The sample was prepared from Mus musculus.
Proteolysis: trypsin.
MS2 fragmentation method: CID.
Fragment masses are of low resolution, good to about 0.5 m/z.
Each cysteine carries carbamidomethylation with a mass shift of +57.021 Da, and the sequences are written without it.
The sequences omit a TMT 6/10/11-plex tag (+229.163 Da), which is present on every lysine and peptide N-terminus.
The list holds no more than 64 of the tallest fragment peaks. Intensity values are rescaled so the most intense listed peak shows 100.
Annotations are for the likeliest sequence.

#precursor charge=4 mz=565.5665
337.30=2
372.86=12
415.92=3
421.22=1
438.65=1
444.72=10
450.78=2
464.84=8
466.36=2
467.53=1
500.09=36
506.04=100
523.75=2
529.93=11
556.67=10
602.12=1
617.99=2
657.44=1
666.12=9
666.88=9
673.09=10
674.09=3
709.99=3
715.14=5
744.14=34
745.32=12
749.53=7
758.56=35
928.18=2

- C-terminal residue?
  Lysine (K)

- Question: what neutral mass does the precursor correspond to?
  The neutral mass is 2258.237 Da, from (m/z − 1.00728) × 4.

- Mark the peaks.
  * 415.92 = y3 2+
* 617.99 = y7 2+
* 666.12 = y8 2+
* 444.72 = y8 3+
* 709.99 = y9 2+
* 758.56 = y10 2+
* 506.04 = y10 3+
* 673.09 = b5
* 744.14 = b6
* 372.86 = b6 2+
* 464.84 = b8 2+
* 556.67 = b10 2+
* 749.53 = y10-H2O 2+
* 674.09 = b5 iso1
* 745.32 = b6 iso1

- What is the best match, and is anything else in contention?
  AEDGAAPSPSSETPKK (0.99)

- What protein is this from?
  Myristoylated alanine-rich C-kinase substrate (Marcks, P26645), residues 131 to 146.

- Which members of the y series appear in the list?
  y3, y7, y8, y9 and y10.